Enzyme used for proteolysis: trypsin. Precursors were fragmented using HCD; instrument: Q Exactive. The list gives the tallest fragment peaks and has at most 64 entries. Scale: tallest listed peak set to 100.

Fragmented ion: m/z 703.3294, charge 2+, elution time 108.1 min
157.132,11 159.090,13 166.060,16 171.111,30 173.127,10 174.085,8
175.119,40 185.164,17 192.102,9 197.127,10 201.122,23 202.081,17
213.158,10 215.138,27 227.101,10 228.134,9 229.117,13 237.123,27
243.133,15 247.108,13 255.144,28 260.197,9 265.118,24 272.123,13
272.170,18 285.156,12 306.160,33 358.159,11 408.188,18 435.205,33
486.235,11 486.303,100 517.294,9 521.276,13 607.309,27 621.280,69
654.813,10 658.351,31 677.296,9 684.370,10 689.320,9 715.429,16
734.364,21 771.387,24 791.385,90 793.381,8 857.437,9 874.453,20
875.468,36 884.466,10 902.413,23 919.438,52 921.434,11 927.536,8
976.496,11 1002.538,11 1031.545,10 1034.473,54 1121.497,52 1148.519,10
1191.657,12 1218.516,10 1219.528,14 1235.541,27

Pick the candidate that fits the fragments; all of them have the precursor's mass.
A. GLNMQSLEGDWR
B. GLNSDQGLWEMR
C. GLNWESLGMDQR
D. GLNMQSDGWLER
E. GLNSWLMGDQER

B
Matched b and y ions per candidate: 5 for A, 12 for B, 5 for C, 5 for D and 6 for E.

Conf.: 0.99
Matched peaks: 791.39 is y6; 621.28 is y4; 1034.47 is y8; 1121.50 is y9; 919.44 is y7; 175.12 is y1; 435.21 is y3; 306.16 is y2; 171.11 is b2; 1235.54 is y10; 902.41 is y7-17; 734.36 is y5; 202.08 is internal-NS; 1219.53 is y10-17 13C; 159.09 is Imm-W; 285.16 is b3; 486.24 is internal-GLWE; 1218.52 is y10-17; 228.13 is internal-LN